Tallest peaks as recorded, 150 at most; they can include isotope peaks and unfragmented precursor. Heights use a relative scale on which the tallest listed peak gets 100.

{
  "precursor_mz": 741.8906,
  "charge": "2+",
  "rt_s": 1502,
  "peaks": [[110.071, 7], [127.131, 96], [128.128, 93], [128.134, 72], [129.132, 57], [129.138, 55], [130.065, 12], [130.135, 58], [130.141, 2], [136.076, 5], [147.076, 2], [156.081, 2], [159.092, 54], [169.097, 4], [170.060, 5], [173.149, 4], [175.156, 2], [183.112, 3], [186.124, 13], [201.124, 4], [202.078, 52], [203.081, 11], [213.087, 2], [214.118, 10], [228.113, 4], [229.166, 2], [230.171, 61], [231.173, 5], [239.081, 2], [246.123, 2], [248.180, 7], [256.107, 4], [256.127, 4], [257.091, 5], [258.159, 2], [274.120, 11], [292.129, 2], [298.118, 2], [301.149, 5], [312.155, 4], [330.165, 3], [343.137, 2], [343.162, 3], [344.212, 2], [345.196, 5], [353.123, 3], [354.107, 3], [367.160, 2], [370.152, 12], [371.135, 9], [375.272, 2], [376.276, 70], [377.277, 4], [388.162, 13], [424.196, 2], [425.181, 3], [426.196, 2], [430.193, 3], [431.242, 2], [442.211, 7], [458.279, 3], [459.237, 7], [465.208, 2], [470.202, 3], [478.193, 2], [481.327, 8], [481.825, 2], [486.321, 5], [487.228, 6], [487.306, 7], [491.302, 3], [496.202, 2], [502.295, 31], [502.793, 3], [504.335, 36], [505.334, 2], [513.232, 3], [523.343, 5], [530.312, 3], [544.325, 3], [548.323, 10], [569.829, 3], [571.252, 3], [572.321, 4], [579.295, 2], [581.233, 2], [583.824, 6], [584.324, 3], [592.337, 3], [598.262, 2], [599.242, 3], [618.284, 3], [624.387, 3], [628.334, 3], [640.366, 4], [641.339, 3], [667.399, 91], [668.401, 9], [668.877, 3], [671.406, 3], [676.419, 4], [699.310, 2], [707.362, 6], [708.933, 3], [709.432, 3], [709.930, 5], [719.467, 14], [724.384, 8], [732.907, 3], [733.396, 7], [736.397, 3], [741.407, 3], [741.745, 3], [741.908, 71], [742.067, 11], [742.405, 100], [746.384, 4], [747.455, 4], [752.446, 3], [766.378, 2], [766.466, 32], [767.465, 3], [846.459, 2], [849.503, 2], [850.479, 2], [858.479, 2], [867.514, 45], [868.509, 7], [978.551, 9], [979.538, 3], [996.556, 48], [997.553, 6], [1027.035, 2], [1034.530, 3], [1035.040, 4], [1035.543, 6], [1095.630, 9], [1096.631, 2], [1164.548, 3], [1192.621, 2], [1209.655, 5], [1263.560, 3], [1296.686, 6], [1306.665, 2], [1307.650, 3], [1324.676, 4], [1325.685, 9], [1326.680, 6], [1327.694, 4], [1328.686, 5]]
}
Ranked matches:
1. WSNVETVYQK(+229.16) (prob. 0.99)
Modified residues: a TMT 6/10/11-plex tag on K10
Calculated mass: 1481.7717 Da
Error: -3.4 ppm
Share of listed intensity explained: 63%
Bonds covered: 8 of 9
Fragment annotation:
- 127.131: reporter
- 128.128: reporter
- 667.399: y3
- 128.134: reporter
- 376.276: y1
- 230.171: intact tag
- 130.135: reporter
- 129.132: reporter
- 129.138: reporter
- 159.092: Imm-W
- 996.556: y6
- 867.514: y5
- 504.335: y2
- 766.466: y4
- 186.124: internal-NV-CO
- 388.162: b3
- 370.152: b3-H2O
- 274.120: b2
- 214.118: internal-NV
- 978.551: y6-H2O
- 668.401: y3 isotope
- 371.135: b3-NH3
- 1095.630: y7
- 487.306: y2-NH3
- 459.237: a4
- 997.553: y6 isotope
- 487.228: b4
- 136.076: Imm-Y
- 301.149: internal-SNV
- 231.173: intact tag isotope
- 486.321: y2-H2O
- 256.107: b2-H2O
- 377.277: y1 isotope
- 201.124: internal-TV
- 312.155: internal-VET-H2O
- 470.202: b4-NH3
- 430.193: internal-SNVE
- 599.242: b5-NH3
- 767.465: y4 isotope
- 343.162: internal-NVE
- 979.538: y6-NH3
- 183.112: internal-TV-H2O
- 330.165: internal-VET
- 505.334: y2 isotope
- 246.123: a2
- 130.141: reporter
- 598.262: b5-H2O
- 699.310: b6-H2O
- 292.129: internal-YQ
- 849.503: y5-H2O
- 850.479: y5-NH3
- 1096.631: y7 isotope

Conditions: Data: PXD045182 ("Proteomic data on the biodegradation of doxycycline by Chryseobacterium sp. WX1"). The sample originates from Chryseobacterium sp. P567. Experimental condition: strain: WX1; material: cells; time: 24 h; medium: doxycycline degradation medium. Enzyme: trypsin. Spectra from Orbitrap Exploris 480, fragmentation method HCD.